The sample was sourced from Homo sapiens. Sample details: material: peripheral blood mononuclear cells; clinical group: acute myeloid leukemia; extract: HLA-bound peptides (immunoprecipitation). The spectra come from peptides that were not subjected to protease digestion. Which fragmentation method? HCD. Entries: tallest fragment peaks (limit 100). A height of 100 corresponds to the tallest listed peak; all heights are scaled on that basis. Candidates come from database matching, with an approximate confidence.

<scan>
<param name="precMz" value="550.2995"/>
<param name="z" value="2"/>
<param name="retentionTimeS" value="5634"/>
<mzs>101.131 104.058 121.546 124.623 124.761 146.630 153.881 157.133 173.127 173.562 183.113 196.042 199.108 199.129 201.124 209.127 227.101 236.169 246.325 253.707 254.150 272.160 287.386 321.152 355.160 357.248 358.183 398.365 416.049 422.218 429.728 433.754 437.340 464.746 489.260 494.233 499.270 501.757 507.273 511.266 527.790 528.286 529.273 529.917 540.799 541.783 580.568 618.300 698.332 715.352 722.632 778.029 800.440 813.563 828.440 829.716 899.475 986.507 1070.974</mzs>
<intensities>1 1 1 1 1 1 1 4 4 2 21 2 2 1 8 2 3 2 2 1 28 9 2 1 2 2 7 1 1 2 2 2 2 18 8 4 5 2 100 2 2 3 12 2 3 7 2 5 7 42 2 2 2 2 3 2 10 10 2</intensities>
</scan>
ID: ISAIPEQRW
Certainty: almost certain, 99%
Elemental formula: C50H78N14O14
Theoretical neutral mass: 1098.5822 Da
Mass error: +2.0 ppm
Matched intensity: 46%
Cleavages seen: 6 of 8
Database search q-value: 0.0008
Organism: Homo sapiens
Observed mass: 1098.584 Da
Residues the ladder does not order: Q7-W9
Annotated peaks:
- a2, 173.13
- b2-H2O, 183.11
- b2, 201.12
- b3-H2O, 254.15
- b3, 272.16
- int. PEQ, 355.16
- y5^2+, 358.18
- y3, 489.26
- int. PEQR, 511.27
- p-NH3^2+, 541.78
- y4, 618.30
- y5-NH3, 698.33
- y5, 715.35
- y6, 828.44
- y7, 899.48
- y8, 986.51